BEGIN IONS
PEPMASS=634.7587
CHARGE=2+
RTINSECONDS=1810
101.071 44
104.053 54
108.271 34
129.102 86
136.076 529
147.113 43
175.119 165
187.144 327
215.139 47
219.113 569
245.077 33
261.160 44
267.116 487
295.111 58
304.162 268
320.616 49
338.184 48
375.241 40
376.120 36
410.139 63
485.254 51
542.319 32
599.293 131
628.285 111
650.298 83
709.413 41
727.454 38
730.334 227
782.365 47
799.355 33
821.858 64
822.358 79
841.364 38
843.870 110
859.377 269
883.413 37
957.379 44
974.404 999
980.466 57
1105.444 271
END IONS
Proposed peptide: YMDEMNFYR (0.99)
Mods: none
Mass error: +2.1 ppm
Stretches of unproven order: none
Explained peaks: 104.05: imm M | 136.08: imm Y | 175.12: y1 | 245.08: int. DE | 267.12: a2 | 295.11: b2 | 338.18: y2 | 376.12: int. MDE | 410.14: b3 | 485.25: y3 | 599.29: y4 | 730.33: y5 | 841.36: y6-H2O | 859.38: y6 | 957.38: y7-NH3 | 974.40: y7 | 1105.44: y8

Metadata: The study's record names Cellulophaga lytica and Pseudosulfitobacter pseudonitzschiae. Recorded for this sample: material: cells from agar colonies; medium: RMAR agar (1.2% agar). Proteins were proteolysed with trypsin. Setup: Orbitrap Exploris 480, HCD.